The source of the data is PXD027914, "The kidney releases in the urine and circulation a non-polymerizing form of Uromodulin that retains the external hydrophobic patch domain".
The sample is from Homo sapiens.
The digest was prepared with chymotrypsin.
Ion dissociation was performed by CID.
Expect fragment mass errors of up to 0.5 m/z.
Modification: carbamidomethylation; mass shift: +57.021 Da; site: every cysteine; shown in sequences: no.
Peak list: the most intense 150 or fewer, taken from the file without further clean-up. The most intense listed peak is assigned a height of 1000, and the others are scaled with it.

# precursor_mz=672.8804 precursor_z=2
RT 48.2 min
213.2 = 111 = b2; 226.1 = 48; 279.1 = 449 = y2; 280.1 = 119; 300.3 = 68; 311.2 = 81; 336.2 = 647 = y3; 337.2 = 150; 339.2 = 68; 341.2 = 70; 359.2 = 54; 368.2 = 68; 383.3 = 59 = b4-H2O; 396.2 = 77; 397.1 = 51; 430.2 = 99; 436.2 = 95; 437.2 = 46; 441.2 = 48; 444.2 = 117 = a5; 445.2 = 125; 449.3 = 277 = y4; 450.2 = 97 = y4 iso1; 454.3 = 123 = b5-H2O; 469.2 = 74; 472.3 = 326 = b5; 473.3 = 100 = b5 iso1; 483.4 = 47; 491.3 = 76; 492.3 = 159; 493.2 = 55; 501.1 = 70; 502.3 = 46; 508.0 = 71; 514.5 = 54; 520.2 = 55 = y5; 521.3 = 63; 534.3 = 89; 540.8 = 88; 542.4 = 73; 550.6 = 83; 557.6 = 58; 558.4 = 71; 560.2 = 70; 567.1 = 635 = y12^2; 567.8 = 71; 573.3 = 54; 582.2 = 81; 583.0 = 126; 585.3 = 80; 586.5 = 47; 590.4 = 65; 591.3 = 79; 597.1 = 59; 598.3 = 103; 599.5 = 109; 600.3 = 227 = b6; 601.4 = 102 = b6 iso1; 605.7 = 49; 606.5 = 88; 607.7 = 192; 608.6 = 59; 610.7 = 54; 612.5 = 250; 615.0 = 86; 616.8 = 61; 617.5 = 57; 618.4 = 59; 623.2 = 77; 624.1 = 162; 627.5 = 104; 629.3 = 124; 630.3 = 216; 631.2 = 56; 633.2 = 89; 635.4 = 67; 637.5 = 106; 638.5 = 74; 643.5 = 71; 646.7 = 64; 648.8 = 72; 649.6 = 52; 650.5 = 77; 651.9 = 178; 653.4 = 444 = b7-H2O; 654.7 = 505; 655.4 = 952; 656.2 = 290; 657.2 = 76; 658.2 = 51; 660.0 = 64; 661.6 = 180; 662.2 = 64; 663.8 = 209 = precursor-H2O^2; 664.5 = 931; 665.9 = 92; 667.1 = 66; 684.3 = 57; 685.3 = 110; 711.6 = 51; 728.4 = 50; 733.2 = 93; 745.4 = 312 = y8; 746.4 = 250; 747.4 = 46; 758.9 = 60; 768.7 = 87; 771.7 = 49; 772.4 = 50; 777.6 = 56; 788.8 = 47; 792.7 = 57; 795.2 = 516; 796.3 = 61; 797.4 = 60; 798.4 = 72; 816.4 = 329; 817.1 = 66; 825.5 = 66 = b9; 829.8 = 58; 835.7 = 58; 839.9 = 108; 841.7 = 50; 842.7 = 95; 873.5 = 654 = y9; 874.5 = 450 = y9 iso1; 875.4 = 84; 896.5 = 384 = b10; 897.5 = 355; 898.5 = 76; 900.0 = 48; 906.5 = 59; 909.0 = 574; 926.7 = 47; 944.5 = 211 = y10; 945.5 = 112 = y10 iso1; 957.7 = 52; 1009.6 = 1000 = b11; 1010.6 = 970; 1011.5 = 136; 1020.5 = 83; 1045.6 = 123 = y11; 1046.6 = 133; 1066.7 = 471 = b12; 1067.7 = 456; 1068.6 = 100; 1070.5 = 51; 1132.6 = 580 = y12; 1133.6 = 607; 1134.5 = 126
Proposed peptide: VISTAKAPGAIGPY (0.99)
PTMs: none
Theoretical neutral mass: 1343.7449 Da
Backbone bonds with an ion: 9 of 13
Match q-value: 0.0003
Source protein: 2-iminobutanoate/2-iminopropanoate deaminase (RIDA, P52758)
Neutral mass: 1343.746 Da
Peptide ends: one end was not made by the enzyme
Order not fixed by the main ion series: V1-I2, A7-G9, P13-Y14